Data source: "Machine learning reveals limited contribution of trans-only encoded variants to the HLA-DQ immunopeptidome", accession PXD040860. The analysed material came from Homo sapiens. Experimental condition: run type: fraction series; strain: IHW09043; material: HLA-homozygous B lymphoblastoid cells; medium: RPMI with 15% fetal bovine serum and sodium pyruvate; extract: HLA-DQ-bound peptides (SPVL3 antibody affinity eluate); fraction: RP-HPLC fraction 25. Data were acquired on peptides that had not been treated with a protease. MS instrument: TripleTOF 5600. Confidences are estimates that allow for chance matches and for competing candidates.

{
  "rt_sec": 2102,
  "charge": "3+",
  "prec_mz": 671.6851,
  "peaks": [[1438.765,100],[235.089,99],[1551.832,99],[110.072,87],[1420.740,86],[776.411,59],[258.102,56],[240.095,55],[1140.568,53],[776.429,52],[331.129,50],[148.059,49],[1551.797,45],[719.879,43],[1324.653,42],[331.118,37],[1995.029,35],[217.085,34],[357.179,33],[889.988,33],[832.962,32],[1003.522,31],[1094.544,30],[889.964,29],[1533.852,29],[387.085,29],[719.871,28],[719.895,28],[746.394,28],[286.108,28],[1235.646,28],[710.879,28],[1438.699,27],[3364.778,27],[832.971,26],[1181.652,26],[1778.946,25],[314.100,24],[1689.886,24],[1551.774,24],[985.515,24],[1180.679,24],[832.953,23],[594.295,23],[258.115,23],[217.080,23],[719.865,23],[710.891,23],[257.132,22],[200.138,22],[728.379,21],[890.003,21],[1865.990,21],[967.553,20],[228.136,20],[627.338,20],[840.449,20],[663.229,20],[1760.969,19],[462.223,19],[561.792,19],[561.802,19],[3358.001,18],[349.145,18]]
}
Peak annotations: 110.072 (H immonium), 148.059 (y1), 200.138 (internal QV-CO), 217.080 (y2-H2O), 228.136 (internal QV), 235.089 (y2), 240.095 (b2-H2O), 258.102 (b2), 331.129 (y3-H2O), 349.145 (y3), 357.179 (b3), 462.223 (y4), 561.792 (b10-H2O++), 627.338 (b11++), 710.879 (b13-H2O++), 719.879 (b13++), 728.379 (b6-H2O), 746.394 (b6), 776.411 (b14++), 832.962 (b15++), 889.988 (b16++), 985.515 (b9-H2O), 1003.522 (b9), 1140.568 (b10), 1235.646 (b11-H2O), 1324.653 (b12), 1420.740 (b13-H2O), 1438.765 (b13), 1533.852 (b14-H2O), 1551.832 (b14), 1760.969 (b16-H2O), 1778.946 (b16), 1865.990 (b17)
Proposed sequence: EQVKNFVASHIANILNSE
Reliability: 99%
Lower-ranked matches: none
Calculated mass: 2012.0327 Da
Share of listed intensity explained: 62%
Cleavages seen: 12 of 17
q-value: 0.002
Source protein: Apolipoprotein B-100 (APOB, P04114)
Position in protein: 587-604
Precursor neutral mass: 2012.033 Da
Residues whose order the peaks leave open: E1-Q2, K4-F6, V7-S9